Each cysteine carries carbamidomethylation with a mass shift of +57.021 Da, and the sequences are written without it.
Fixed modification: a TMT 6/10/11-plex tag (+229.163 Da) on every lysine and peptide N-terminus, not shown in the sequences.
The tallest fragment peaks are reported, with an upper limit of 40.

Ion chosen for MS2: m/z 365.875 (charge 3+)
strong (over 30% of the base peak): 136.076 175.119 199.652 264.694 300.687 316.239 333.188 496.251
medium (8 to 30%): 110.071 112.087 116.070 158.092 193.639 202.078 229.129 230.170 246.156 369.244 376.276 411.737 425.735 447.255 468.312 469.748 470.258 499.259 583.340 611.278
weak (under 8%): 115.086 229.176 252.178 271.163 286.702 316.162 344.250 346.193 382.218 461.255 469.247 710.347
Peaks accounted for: 175.119 y1 +R, 246.156 y2 +A, 333.188 y3 +S, 496.251 y4 +Y, 611.278 y5 +D, 710.347 y6 +V, 193.639 b1++ +R, 300.687 b3++ +VD, 382.218 b4++ +Y, 425.735 b5++ +S, 461.255 b6++ +A, 158.092 y1-NH3, 229.129 y2-NH3, 316.162 y3-NH3, 468.312 b2-NH3, 583.340 b3-NH3, 112.087 imm. R-NH3, 136.076 imm. Y, 230.170 tag ion
Call: RVDYSAR - 99%
Chemical formula: C44[13C]4H79N14[15N]O14 | Monoisotopic mass: 1094.6035 Da | Cleavages seen: 6 of 6 | Neutral mass: 1094.603 Da | Order not fixed by the main ion series: none

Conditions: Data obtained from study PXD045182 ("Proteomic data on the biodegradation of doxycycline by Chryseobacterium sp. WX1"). Source species: Chryseobacterium sp. P567. Experimental condition: strain: WX1; material: cells; time: 24 h; medium: doxycycline degradation medium. Proteins were cut into peptides with trypsin. Fragmentation by HCD; spectra measured on Orbitrap Exploris 480.